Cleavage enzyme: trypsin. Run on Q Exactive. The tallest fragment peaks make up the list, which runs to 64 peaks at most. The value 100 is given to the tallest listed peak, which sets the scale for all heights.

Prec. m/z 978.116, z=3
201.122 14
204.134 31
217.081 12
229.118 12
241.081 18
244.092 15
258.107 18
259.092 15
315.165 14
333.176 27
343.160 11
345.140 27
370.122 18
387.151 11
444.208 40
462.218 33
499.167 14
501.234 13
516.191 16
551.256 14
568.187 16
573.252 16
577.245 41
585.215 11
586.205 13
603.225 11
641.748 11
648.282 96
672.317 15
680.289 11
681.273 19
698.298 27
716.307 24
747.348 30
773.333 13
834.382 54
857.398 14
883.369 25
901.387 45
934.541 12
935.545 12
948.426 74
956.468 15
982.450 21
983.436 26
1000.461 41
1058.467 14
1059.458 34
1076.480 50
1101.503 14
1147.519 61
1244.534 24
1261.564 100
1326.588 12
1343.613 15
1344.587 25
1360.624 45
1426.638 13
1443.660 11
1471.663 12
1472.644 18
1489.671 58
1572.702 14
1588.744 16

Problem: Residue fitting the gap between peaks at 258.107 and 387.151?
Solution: The peaks are 129.044 apart, matching glutamate (E) with residue mass 129.043.

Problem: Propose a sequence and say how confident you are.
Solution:
- QEEESLGQVTDQVEVNAQNSVADEEGK (99%)

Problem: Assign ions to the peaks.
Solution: int. SL at 201.12, y2 at 204.13, int. ES at 217.08, int. VE at 229.12, b2-NH3 at 241.08, int. DQ at 244.09, b2 at 258.11, int. EE at 259.09, y3-H2O at 315.17, y3 at 333.18, int. DQV at 343.16, int. TDQ at 345.14, b3-NH3 at 370.12, b3 at 387.15, y4-H2O at 444.21, y4 at 462.22, b4-NH3 at 499.17, b4 at 516.19, y5 at 577.25, b5-H2O at 585.22, b5-NH3 at 586.21, b5 at 603.23, y6 at 648.28, b6-H2O at 698.30, b6 at 716.31, y7 at 747.35, b7 at 773.33, y8 at 834.38, b8-H2O at 883.37, b8 at 901.39, y9 at 948.43, b9-H2O at 982.45, b9-NH3 at 983.44, b9 at 1000.46, y10-H2O at 1058.47, y10-NH3 at 1059.46, y10 at 1076.48, b10 at 1101.50, y11 at 1147.52, y12-NH3 at 1244.53, y12 at 1261.56, b12-H2O at 1326.59, y13-NH3 at 1343.61, b12 at 1344.59, y13 at 1360.62, b13-NH3 at 1426.64, b13 at 1443.66, y14-H2O at 1471.66, y14-NH3 at 1472.64, y14 at 1489.67, b14 at 1572.70, y15 at 1588.74

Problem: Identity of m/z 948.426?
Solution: That peak, m/z 948.426, is y9: the last 9 residues (NSVADEEGK), charge 1+.

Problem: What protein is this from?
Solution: Caldesmon 1 (CALD1, A0A8I3RXG5), residues 54 to 80 (shared; other genes: 4).